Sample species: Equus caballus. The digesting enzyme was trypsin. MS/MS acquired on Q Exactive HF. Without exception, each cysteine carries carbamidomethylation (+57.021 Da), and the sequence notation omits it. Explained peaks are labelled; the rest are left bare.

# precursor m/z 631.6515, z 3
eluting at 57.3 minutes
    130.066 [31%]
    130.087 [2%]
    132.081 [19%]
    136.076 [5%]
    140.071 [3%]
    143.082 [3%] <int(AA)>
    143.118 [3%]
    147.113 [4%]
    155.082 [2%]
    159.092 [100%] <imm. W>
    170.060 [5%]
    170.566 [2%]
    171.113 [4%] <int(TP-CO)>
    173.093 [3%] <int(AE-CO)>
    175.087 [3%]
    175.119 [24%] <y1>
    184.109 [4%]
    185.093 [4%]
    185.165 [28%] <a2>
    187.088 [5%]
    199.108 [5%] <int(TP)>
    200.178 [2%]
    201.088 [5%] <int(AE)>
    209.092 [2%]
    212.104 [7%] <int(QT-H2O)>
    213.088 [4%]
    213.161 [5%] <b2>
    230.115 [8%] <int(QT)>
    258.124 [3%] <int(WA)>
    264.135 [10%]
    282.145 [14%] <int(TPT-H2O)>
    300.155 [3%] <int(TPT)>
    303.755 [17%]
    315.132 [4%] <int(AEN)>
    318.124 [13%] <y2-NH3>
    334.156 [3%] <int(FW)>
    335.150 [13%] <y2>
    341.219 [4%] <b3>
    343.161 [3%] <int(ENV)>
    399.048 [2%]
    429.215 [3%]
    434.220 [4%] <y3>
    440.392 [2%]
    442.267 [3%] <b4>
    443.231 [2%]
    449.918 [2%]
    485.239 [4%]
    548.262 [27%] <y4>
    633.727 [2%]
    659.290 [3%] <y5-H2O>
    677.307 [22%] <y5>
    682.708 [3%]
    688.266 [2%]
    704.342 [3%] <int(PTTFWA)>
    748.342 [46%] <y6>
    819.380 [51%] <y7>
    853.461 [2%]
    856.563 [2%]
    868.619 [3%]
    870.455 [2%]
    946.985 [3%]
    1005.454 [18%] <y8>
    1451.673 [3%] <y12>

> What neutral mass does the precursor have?
Multiplying (m/z − 1.00728) by 3 gives a neutral mass of 1891.933 Da.

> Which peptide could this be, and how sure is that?
LVQTPTTFWAAENVCR
Confidence: 0.99

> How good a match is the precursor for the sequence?
From the calculated m/z, 631.6490, an error of +4.0 ppm follows.

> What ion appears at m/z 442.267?
Peak m/z 442.267 -> b4: the first 4 residues (LVQT), charge 1+.